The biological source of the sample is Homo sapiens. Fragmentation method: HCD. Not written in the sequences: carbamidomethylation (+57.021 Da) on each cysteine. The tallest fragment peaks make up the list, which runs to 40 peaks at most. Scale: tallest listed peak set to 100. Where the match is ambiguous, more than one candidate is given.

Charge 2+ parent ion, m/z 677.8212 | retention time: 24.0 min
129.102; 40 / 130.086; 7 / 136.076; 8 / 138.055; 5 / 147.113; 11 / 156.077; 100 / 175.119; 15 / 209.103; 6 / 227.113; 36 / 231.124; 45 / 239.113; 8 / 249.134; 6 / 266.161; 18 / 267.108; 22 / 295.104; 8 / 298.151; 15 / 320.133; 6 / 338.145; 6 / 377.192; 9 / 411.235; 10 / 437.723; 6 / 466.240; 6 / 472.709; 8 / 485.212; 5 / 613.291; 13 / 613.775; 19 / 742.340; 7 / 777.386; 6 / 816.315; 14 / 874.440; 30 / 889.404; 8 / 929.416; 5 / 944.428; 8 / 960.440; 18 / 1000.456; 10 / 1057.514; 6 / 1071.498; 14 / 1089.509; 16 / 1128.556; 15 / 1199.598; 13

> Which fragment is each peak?
156.08 is y1, 227.11 is y2, 267.11 is internal HE, 613.78 is y11++, 960.44 is y9, 266.16 is b2, 298.15 is y3, 613.29 is y6, 411.24 is y4, 377.19 is b3-H2O, 889.40 is y8, 239.11 is internal HE-CO, 472.71 is b8++, 209.10 is y2-H2O, 338.15 is internal HEA, 249.13 is b2-NH3, 320.13 is internal HEA-H2O, 466.24 is b4, 485.21 is internal HEAF

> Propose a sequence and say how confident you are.
* KHEAFESDLAAH - 99%